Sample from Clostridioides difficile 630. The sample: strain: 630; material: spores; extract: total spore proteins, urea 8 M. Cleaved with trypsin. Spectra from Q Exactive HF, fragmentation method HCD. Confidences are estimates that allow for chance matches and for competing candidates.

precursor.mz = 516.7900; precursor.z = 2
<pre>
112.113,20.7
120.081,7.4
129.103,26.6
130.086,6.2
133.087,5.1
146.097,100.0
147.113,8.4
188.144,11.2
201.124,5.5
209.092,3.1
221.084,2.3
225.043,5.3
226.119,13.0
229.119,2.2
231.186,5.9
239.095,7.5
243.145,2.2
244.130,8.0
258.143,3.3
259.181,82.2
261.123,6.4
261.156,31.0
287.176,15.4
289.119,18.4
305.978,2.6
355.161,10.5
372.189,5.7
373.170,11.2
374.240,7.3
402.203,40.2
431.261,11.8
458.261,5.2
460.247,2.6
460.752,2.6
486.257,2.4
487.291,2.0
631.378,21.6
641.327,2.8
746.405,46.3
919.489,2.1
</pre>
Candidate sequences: no confident match
Measured neutral mass: 1031.565 Da